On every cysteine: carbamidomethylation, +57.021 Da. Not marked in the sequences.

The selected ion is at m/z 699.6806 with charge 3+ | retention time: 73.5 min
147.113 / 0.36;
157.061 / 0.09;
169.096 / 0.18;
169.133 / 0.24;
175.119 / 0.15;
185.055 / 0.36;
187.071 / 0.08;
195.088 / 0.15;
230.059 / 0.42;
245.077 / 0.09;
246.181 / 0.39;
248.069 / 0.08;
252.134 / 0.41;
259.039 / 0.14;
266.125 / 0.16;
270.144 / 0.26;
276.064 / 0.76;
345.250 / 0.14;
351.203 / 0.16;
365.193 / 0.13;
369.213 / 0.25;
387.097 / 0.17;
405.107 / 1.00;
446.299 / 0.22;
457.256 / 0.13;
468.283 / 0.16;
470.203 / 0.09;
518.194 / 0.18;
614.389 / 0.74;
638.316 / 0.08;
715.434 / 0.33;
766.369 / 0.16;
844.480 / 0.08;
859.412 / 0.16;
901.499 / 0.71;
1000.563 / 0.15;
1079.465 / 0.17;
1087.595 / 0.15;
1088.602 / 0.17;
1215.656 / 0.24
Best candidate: CDELVQHGASVGETPATVVK
Est. probability: 99%
Modifications: only the fixed ones; Elemental formula: C88H145N25O32S; Bond coverage: 15 of 19; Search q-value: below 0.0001; Precursor neutral mass: 2096.020 Da; Order not shown by the fragments: C1-D2, V5-H7, P15-A16
Fragment ions: y1+ at 147.113, PA internal at 169.096, GE internal at 187.071, HG internal at 195.088, DE internal at 245.077, y2+ at 246.181, a2+ at 248.069, TPA-H2O internal at 252.134, QH internal at 266.125, TPA internal at 270.144, b2+ at 276.064, y3+ at 345.250, VQH internal at 365.193, PATV internal at 369.213, b3-H2O+ at 387.097, b3+ at 405.107, y4+ at 446.299, PATVV internal at 468.283, b8++ at 470.203, b4+ at 518.194, y6+ at 614.389, y7+ at 715.434, y8+ at 844.480, y9+ at 901.499, y10+ at 1000.563, b10-H2O+ at 1079.465, y11+ at 1087.595, y11+ M+1 at 1088.602, y13+ at 1215.656

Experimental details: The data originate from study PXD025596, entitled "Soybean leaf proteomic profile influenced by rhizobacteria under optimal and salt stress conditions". Species: Glycine max. Proteolytic enzyme: trypsin. The instrument in this experiment was Q Exactive HF.